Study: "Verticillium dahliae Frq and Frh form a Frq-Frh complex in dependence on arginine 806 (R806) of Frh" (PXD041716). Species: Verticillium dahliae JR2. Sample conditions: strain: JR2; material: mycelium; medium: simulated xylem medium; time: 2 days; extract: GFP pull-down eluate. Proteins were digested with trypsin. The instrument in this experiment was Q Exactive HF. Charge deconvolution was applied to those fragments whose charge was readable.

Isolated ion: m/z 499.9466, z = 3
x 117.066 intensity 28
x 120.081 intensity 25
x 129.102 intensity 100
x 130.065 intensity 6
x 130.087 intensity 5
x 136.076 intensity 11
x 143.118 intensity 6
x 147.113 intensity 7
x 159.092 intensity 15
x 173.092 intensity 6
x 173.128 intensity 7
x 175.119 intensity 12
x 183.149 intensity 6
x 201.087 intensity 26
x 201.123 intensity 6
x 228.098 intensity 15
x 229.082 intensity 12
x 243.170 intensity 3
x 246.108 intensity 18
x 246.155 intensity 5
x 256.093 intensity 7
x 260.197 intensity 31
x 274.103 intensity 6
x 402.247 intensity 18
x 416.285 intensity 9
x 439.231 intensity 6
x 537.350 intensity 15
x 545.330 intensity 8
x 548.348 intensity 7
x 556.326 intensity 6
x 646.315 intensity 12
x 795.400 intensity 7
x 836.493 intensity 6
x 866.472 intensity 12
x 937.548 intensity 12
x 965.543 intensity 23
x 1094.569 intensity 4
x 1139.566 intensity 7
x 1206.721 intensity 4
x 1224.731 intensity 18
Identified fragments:
117.066,a1
243.170,y2-NH3
246.108,a2
256.093,b2-H2O
260.197,y2
274.103,b2
416.285,y4
545.330,y5
548.348,y10(2+)
1139.566,b10
1206.721,y11-H2O
1224.731,y11
Rank 1: [Carbamidomethyl]-SEEARPIIEGVKI - 0.70